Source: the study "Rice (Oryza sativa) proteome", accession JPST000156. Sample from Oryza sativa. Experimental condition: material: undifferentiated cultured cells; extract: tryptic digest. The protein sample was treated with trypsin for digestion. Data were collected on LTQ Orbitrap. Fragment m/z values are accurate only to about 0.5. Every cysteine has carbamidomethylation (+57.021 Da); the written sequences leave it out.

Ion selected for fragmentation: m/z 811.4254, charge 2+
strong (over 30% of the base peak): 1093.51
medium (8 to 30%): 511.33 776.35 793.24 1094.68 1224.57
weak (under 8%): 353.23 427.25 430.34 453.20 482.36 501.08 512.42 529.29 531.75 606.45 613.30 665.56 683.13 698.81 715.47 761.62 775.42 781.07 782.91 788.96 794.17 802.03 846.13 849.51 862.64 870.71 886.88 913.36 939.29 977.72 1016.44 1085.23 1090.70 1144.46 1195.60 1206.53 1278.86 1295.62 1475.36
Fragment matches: 511.33 -> b6-H2O, 512.42 -> b6-H2O isotope, 529.29 -> b6, 606.45 -> y5, 776.35 -> y7, 1016.44 -> b11, 1093.51 -> y10, 1094.68 -> y10 isotope, 1144.46 -> b12, 1206.53 -> y11-H2O, 1224.57 -> y11, 1295.62 -> y12
Best hit: VGLGAMPGYGIQSMLK
Confidence in the match: near certain
Formula: C72H120N18O20S2 | Error: -0.3 ppm | Explained intensity: 64% | Cleavages seen: 6 of 15 | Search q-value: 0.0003 | Residues the ladder does not order: V1-G4, P7-Y9, G10-I11, S13-K16